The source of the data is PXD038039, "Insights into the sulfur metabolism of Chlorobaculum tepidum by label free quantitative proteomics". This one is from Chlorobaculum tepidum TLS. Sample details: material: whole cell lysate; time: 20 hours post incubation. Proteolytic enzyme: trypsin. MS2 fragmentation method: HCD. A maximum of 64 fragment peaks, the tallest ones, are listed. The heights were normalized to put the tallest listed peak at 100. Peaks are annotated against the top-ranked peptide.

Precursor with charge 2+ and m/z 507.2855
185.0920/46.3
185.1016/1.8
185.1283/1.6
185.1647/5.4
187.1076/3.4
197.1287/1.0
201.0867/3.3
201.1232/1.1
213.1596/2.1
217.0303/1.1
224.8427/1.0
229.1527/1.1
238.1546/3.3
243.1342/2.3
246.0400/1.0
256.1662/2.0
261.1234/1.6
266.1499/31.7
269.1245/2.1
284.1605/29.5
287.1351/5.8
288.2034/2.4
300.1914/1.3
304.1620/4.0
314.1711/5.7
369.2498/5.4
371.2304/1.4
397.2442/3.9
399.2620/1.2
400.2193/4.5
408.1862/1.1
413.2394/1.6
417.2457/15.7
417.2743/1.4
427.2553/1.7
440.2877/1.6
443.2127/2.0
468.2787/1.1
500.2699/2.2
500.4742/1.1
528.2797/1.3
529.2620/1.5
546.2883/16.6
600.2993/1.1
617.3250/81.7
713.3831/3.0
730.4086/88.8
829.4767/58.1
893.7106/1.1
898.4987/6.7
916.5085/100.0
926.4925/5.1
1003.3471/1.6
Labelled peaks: 304.1620: y2 | 417.2457: y3 | 546.2883: y4 | 617.3250: y5 | 730.4086: y6 | 829.4767: y7 | 916.5085: y8 | 185.0920: b2 | 284.1605: b3 | 397.2442: b4 | 468.2787: b5 | 287.1351: y2-17 | 400.2193: y3-17 | 528.2797: y4-18 | 529.2620: y4-17 | 600.2993: y5-17 | 713.3831: y6-17 | 898.4987: y8-18 | 266.1499: b3-18 | 256.1662: a3 | 369.2498: a4 | 440.2877: a5 | 185.1283: internal IA | 185.1647: internal VI-28 | 187.1076: internal SV | 201.0867: internal AE | 213.1596: internal VI | 243.1342: internal EI | 300.1914: internal SVI | 314.1711: internal IAE | 371.2304: internal SVIA | 413.2394: internal VIAE | 427.2553: internal IAEI | 443.2127: internal AEIE
Best hit: PSVIAEIER
Probability correct: 0.99
Modified residues: none | Calculated monoisotopic mass: 1012.5553 Da | Precursor mass error: +1.1 ppm | Bond coverage: 7 of 8 | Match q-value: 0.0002 | Protein: Small ribosomal subunit protein bS6 (rpsF, Q8KAM1) | Residues: 72-80 | Taxon: Chlorobaculum tepidum | Peptide ends: one end was not made by the enzyme